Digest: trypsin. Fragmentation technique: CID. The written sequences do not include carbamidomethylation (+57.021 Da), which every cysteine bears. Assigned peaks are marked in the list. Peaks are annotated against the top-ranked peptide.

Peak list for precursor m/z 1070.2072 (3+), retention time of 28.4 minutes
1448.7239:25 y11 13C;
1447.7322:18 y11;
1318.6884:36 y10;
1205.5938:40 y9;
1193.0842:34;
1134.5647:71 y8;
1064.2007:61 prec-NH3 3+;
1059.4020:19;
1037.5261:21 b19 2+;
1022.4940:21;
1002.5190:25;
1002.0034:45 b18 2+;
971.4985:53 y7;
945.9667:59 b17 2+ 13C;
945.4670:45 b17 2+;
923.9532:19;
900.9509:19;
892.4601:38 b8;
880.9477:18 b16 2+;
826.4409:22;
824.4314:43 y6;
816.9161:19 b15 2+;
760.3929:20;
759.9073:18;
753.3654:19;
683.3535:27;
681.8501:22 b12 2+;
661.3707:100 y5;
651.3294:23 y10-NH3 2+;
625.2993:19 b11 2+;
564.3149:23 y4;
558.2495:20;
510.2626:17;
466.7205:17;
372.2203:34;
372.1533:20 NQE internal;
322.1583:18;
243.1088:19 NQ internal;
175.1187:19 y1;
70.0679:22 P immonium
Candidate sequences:
1) EGIHAQQKEPMIGVNQELAYFYPELFR picked at isotope +1 [90%]
Modified residues: none; Chemical formula: C147H219N37O42S; Backbone bonds with an ion: 13 of 26; Taxon: Bos taurus; Neutral mass: 3207.600 Da (M+1 peak); Stretches of unproven order: E1-K8, E9-M11, G13-N15, E24-F26